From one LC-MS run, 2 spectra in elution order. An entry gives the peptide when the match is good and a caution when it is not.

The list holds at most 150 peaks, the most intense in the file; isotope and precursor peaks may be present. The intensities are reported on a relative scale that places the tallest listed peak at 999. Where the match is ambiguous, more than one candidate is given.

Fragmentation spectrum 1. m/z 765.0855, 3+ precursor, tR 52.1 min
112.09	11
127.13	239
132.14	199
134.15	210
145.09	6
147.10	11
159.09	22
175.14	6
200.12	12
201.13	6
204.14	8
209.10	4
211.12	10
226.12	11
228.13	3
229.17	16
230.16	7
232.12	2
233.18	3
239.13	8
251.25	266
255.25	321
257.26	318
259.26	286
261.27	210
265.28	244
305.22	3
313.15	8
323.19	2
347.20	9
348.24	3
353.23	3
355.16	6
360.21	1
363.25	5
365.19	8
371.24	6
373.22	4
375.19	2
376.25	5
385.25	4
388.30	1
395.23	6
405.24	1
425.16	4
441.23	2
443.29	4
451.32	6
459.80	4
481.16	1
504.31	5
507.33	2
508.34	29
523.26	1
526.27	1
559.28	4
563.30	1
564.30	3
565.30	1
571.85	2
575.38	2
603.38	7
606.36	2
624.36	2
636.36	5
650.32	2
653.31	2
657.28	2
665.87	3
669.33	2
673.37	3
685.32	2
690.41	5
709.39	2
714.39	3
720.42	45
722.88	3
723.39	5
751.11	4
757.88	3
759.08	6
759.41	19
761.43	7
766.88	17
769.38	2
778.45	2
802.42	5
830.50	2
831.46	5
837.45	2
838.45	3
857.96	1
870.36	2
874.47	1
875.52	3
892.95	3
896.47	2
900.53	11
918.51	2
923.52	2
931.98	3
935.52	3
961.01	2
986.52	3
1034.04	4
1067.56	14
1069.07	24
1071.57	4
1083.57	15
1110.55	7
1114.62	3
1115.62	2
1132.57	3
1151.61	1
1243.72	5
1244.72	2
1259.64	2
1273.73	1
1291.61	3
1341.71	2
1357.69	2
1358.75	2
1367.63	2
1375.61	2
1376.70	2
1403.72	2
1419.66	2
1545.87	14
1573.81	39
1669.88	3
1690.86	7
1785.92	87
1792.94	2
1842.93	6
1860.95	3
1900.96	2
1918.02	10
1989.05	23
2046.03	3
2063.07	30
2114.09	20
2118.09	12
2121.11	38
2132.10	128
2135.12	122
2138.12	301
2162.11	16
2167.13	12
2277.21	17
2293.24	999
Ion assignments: 112.09: R-NH3 immonium, 127.13: tag reporter, 132.14: tag reporter, 134.15: tag reporter, 305.22: intact tag, 376.25: b1, 451.32: y1, 504.31: b2, 508.34: y2, 575.38: a3, 603.38: b3, 636.36: b9^2+, 690.41: b4, 714.39: b11-H2O^2+, 720.42: y4, 723.39: b11^2+, 759.08: prec-H2O^3+, 759.41: prec-NH3^3+, 802.42: y12^2+, 831.46: y5-NH3, 900.53: b6-NH3, 935.52: y6, 1151.61: y8, 1341.71: b10-NH3, 1358.75: b10, 1376.70: y10, 1573.81: b12, 1690.86: y13, 1785.92: b14, 1842.93: b15, 1900.96: y15-NH3, 1918.02: y15, 2293.24: prec
Candidate sequences:
1. [TMTpro]-AQVSARPQESSQPDGK[TMTpro] (low, 60%)

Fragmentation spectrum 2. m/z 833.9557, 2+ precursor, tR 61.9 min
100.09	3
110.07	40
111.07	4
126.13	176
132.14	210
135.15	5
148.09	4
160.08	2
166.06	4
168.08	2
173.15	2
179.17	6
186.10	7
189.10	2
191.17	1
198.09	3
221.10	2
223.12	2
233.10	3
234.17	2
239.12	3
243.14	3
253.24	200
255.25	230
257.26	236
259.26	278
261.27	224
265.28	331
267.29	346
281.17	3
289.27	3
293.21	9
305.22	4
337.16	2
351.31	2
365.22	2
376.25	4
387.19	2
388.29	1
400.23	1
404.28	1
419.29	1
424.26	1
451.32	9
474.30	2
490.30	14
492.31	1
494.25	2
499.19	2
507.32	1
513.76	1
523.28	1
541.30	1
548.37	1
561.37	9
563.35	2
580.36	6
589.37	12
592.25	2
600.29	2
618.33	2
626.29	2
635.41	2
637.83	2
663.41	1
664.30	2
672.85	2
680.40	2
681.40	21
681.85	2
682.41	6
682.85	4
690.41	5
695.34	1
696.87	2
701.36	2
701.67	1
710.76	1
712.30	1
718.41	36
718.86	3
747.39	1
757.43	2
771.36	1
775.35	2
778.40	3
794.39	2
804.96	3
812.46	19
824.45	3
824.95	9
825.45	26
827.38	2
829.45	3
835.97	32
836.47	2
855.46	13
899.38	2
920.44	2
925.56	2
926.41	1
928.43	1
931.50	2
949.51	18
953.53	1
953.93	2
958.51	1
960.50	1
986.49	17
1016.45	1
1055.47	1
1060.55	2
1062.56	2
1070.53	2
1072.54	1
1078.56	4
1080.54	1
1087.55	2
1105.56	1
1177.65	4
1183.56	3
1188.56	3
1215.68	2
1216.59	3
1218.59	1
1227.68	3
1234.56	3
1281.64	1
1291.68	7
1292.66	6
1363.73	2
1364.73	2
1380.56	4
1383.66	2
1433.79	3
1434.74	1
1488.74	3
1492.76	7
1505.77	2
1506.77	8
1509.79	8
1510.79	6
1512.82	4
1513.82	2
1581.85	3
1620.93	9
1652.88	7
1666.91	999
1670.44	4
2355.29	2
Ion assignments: 110.07: H immonium, 126.13: tag reporter, 132.14: tag reporter, 135.15: tag reporter, 305.22: intact tag, 376.25: b1, 451.32: y1, 490.30: b2, 561.37: a3, 580.36: y2, 589.37: b3, 600.29: b8-NH3^2+, 637.83: y8-NH3^2+, 663.41: y3-H2O, 681.40: y3, 682.41: y3 M+1, 690.41: a4, 718.41: b4, 812.46: y4, 824.95: prec-H2O^2+, 825.45: prec-NH3^2+, 855.46: b5, 931.50: y5-H2O, 949.51: y5, 958.51: a6, 986.49: b6, 1060.55: y6-H2O, 1070.53: b7-NH3, 1078.56: y6, 1087.55: b7, 1216.59: b8, 1291.68: y8, 1666.91: prec
Candidate sequences:
1. [TMTpro]-ANVEHMTEK[TMTpro] (high, 90%)
PTMs: a TMTpro tag on the N-terminus and a TMTpro tag on K9
Elemental formula: C59[13C]14H121N15[15N]4O22S

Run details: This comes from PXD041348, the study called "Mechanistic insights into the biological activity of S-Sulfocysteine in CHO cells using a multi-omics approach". organism=Cricetulus griseus. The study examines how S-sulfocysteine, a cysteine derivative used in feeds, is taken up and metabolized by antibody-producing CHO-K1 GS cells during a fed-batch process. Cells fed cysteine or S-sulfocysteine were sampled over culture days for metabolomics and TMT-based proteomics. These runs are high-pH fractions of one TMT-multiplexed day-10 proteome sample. Digest: trypsin. Acquisition instrument: timsTOF Pro.